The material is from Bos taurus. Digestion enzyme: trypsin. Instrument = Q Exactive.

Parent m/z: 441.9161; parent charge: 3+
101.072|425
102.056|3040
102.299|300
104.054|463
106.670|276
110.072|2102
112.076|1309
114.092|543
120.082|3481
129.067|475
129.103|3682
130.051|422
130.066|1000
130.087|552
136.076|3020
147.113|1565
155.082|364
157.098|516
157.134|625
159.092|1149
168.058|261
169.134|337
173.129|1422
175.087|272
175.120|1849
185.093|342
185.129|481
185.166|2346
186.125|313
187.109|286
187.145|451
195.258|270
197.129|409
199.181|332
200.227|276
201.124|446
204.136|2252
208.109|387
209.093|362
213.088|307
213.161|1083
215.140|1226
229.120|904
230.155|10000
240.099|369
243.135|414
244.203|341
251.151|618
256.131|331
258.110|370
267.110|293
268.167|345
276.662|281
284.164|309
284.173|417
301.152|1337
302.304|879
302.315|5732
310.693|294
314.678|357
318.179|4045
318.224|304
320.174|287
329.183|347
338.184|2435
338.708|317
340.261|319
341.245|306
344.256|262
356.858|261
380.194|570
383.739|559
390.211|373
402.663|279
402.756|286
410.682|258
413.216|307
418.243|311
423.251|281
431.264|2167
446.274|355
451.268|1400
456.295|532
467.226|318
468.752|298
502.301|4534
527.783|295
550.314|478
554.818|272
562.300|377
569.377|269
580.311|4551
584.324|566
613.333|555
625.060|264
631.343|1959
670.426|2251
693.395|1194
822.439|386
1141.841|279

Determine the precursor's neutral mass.
With 1.00728 as the proton mass, (m/z − 1.00728) × 3 = 1322.726 Da.

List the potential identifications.
SLHLELEALNGK (confident)

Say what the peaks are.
{"102.06": "imm. E", "110.07": "imm. H", "129.10": "y1-H2O", "130.09": "y1-NH3", "147.11": "y1", "173.13": "a2", "186.13": "y2-H2O", "187.11": "y2-NH3", "201.12": "b2", "204.14": "y2", "301.15": "y3-NH3", "318.18": "y3", "320.17": "b3-H2O", "338.18": "b3", "380.19": "HLE internal", "431.26": "y4", "451.27": "b4", "502.30": "y5", "580.31": "b5", "613.33": "y6-H2O", "631.34": "y6", "693.40": "b6", "822.44": "b7"}

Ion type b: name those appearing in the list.
b2, b3, b4, b5, b6 and b7.

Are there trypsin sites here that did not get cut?
It has none.

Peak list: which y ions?
y1, y2, y3, y4, y5 and y6.